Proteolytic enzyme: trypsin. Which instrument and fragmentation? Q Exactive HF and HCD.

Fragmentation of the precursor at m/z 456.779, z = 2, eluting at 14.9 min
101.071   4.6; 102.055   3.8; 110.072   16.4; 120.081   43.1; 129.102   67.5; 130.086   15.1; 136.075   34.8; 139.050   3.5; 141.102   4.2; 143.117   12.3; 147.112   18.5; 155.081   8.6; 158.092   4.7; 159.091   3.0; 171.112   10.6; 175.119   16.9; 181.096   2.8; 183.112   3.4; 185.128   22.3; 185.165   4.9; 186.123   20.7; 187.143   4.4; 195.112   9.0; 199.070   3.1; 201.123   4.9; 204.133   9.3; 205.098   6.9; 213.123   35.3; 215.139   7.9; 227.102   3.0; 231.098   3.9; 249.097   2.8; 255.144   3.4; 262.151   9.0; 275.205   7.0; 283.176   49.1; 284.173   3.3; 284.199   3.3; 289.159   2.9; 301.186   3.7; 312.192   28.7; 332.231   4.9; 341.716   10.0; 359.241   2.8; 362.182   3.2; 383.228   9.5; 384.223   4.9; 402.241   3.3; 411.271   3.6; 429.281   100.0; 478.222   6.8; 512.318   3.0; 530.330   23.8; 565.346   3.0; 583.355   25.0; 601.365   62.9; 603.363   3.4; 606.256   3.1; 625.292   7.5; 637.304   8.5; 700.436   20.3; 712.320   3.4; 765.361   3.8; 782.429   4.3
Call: [Formyl]-ALVATPGKK, probability 0.90
Monoisotopic mass: 911.5440 Da
Share of listed intensity explained: 69%
Backbone bonds with an ion: 7 of 8
Observed mass: 911.543 Da
Order not fixed by the main ion series: A1-L2
Assignments:
101.071   4.6 <?>; 102.055   3.8 <?>; 110.072   16.4 <?>; 120.081   43.1 <?>; 129.102   67.5 <y1-H2O+>; 130.086   15.1 <y1-NH3+>; 136.075   34.8 <?>; 139.050   3.5 <?>; 141.102   4.2 <?>; 143.117   12.3 <internal VA-CO>; 147.112   18.5 <y1+>; 155.081   8.6 <internal PG>; 158.092   4.7 <?>; 159.091   3.0 <?>; 171.112   10.6 <internal VA>; 175.119   16.9 <?>; 181.096   2.8 <?>; 183.112   3.4 <?>; 185.128   22.3 <a2+>; 185.165   4.9 <?>; 186.123   20.7 <internal GK>; 187.143   4.4 <?>; 195.112   9.0 <b2-H2O+>; 199.070   3.1 <?>; 201.123   4.9 <?>; 204.133   9.3 <?>; 205.098   6.9 <?>; 213.123   35.3 <b2+>; 215.139   7.9 <?>; 227.102   3.0 <?>; 231.098   3.9 <?>; 249.097   2.8 <?>; 255.144   3.4 <?>; 262.151   9.0 <?>; 275.205   7.0 <y2+>; 283.176   49.1 <internal PGK>; 284.173   3.3 <?>; 284.199   3.3 <a3+>; 289.159   2.9 <?>; 301.186   3.7 <y6++>; 312.192   28.7 <b3+>; 332.231   4.9 <y3+>; 341.716   10.0 <y7-H2O++>; 359.241   2.8 <?>; 362.182   3.2 <?>; 383.228   9.5 <b4+>; 384.223   4.9 <internal TPGK>; 402.241   3.3 <?>; 411.271   3.6 <y4-H2O+>; 429.281   100.0 <y4+>; 478.222   6.8 <?>; 512.318   3.0 <y5-H2O+>; 530.330   23.8 <y5+>; 565.346   3.0 <?>; 583.355   25.0 <y6-H2O+>; 601.365   62.9 <y6+>; 603.363   3.4 <?>; 606.256   3.1 <?>; 625.292   7.5 <?>; 637.304   8.5 <?>; 700.436   20.3 <y7+>; 712.320   3.4 <?>; 765.361   3.8 <?>; 782.429   4.3 <?>